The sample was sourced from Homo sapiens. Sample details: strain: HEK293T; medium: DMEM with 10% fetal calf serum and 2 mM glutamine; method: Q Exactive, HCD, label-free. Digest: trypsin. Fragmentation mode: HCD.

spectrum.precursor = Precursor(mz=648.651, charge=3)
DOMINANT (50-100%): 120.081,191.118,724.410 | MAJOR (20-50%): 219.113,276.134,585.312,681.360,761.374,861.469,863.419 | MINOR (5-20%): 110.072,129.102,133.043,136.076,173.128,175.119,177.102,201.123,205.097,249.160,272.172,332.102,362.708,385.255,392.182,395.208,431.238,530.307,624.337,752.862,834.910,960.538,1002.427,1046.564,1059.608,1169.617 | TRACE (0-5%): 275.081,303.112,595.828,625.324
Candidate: AFGFC[+57.0215]NGMVVHPQNPLR (confidence 0.99)
Molecular formula: C86H130N26O22S2
Source protein: Transcriptional activator GLI3 (GLI3, P10071)
Location: 1190-1206
Organism: Homo sapiens
Measured neutral mass: 1942.931 Da
Residues the ladder does not order: A1-F2, P12-N14, P15-L16
Matched peaks: y1 (175.119) | y3 (385.255) | y6 (724.410) | y6 2+ (362.708) | y7 (861.469) | y7 2+ (431.238) | y8 (960.538) | y9 (1059.608) | y9 2+ (530.307) | y10 2+ (595.828) | y11 2+ (624.337) | y12 2+ (681.360) | y13 2+ (761.374) | y14 2+ (834.910) | y15 2+ (863.419) | b2 (219.113) | b3 (276.134) | y13-NH3 2+ (752.862) | a2 (191.118) | internal-FG-CO (177.102) | internal-FG (205.097) | internal-C[+57.0215]N (275.081) | internal-NGM (303.112) | internal-C[+57.0215]NG (332.102) | imm. H (110.072) | imm. F (120.081) | imm. C(cam) (133.043)